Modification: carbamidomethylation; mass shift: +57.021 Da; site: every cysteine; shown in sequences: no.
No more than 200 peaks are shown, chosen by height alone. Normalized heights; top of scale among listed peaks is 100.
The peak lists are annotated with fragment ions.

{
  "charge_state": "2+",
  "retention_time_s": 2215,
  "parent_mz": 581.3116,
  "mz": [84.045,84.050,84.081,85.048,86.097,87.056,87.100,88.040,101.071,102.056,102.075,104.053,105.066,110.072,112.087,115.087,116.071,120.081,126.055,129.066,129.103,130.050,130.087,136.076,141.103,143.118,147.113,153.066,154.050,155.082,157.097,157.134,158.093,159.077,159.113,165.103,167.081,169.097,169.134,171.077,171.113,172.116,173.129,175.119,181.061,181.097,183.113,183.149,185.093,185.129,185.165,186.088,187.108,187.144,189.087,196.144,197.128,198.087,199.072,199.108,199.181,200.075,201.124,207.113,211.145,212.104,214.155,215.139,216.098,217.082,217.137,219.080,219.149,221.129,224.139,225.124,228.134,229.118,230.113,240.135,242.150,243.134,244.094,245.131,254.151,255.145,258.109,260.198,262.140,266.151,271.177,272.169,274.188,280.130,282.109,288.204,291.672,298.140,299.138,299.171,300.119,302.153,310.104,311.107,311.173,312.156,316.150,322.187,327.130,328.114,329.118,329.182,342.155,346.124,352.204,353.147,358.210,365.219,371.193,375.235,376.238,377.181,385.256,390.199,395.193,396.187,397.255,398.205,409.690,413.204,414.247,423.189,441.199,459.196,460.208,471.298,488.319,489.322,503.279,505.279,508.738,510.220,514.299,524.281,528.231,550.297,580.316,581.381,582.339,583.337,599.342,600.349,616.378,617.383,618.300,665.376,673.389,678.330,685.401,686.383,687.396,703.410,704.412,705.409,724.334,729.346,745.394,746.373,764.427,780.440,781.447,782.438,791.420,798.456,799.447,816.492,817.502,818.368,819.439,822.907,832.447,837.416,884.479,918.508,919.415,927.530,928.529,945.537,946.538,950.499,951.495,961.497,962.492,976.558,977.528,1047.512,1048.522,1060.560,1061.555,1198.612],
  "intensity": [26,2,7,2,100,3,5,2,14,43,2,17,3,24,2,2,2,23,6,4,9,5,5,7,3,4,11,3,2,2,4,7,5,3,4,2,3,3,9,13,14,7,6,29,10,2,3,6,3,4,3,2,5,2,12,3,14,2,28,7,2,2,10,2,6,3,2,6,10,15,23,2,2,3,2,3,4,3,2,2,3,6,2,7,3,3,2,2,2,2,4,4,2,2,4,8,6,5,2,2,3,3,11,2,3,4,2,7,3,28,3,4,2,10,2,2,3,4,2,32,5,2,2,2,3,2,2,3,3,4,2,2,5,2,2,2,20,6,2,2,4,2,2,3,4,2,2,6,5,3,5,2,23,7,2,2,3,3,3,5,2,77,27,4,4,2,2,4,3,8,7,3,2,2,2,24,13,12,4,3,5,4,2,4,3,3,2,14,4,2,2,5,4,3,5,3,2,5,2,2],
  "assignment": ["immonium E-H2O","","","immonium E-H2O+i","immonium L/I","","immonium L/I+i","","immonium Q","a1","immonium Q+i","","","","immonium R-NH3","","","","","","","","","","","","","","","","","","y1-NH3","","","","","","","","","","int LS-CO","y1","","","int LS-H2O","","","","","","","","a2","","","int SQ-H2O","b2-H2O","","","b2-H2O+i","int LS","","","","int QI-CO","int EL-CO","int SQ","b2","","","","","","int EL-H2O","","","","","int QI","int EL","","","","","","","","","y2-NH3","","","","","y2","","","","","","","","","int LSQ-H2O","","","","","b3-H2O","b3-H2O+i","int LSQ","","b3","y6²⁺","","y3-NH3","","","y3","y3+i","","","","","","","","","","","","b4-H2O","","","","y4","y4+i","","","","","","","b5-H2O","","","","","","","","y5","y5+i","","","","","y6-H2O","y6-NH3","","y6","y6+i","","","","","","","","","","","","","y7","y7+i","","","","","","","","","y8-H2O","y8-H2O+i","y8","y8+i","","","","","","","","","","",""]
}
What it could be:
1. ESELSQISIR	0.99
Formula: C48H84N14O19 | Error: +4.2 ppm | Backbone bonds with an ion: 8 of 9 | Measured neutral mass: 1160.609 Da | Stretches of unproven order: E1-S2

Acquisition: The protein sample was treated with trypsin for digestion. Fragmentation was carried out by HCD.